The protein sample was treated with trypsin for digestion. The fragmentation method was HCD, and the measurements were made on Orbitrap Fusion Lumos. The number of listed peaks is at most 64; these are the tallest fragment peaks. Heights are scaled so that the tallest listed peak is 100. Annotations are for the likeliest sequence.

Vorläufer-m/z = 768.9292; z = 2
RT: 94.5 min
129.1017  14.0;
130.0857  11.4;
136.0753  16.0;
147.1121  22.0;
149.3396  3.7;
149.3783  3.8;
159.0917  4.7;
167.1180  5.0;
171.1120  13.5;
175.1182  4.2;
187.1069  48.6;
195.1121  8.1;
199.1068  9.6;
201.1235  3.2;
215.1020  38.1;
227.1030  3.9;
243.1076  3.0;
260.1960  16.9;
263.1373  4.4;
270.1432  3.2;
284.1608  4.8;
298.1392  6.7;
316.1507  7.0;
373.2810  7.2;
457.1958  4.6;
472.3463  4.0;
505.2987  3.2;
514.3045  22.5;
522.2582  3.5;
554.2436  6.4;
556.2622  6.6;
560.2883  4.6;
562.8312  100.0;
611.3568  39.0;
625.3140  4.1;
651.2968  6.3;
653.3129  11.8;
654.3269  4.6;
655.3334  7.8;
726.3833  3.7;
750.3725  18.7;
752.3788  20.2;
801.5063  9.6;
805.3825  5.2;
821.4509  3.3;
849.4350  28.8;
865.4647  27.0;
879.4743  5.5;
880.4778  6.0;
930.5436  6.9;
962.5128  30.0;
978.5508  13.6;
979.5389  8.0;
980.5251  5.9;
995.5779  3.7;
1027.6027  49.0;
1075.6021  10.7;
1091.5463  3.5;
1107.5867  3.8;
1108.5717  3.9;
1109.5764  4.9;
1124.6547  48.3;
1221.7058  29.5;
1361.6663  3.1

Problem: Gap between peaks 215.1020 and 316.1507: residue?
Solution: With a residue mass of 101.0477, threonine (T) matches the gap of 101.0487.

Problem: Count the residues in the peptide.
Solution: Number of residues: 14.

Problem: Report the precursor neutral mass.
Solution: Take the m/z, subtract 1.00728, multiply what remains by 2, and you get 1535.844 Da.

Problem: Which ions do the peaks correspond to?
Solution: 562.8312 = y10^2, 1027.6027 = y9, 187.1069 = a2, 1124.6547 = y10, 611.3568 = y11^2, 215.1020 = b2, 1221.7058 = y11, 514.3045 = y9^2, 147.1121 = y1, 260.1960 = y2, 129.1017 = y1-18, 171.1120 = int(TP-28), 653.3129 = int(PPETEV), 130.0857 = y1-17, 199.1068 = int(TP), 801.5063 = y7, 195.1121 = int(PP), 373.2810 = y3, 316.1507 = b3, 930.5436 = y8, 298.1392 = b3-18, 556.2622 = int(PETEV), 554.2436 = int(PPETE), 651.2968 = int(PPPETE), 167.1180 = int(PP-28), 472.3463 = y4, 227.1030 = int(PE), 522.2582 = int(PPPET), 505.2987 = y9-18^2, 201.1235 = int(VT)

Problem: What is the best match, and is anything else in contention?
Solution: DVTPPPETEVVLIK - very strong

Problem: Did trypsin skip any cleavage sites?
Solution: No site was missed.

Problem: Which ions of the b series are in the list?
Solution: b2 and b3.

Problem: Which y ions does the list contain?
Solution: y1, y2, y3, y4, y7, y8, y9, y10 and y11.

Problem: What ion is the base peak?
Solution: At m/z 562.8312 the ion is y10^2, which denotes the last 10 residues (PPETEVVLIK), charge 2+.